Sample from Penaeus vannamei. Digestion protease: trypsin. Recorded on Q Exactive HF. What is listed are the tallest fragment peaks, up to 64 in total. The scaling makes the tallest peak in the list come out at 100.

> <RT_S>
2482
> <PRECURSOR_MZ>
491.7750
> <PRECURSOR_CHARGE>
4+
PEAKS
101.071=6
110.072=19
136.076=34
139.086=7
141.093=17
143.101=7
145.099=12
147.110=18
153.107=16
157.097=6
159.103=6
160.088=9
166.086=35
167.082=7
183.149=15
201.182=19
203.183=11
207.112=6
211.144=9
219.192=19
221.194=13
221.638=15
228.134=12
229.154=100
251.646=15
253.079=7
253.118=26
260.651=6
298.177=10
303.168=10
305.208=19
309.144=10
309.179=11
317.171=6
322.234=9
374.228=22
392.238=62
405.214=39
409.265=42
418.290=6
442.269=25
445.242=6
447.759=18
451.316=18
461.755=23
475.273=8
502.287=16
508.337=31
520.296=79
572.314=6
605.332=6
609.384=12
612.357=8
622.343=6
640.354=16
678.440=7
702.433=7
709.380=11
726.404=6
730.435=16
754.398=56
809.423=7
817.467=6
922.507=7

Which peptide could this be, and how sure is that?
1) [+304.2054]-HYFGLFGQTTGK[+304.2054]: 99%

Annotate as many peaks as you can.
451.316 = y1, 508.337 = y2, 609.384 = y3, 442.269 = b1, 221.638 = b1 2+, 605.332 = b2, 303.168 = b2 2+, 809.423 = b4, 405.214 = b4 2+, 922.507 = b5, 461.755 = b5 2+, 101.071 = imm. Q, 110.072 = imm. H, 136.076 = imm. Y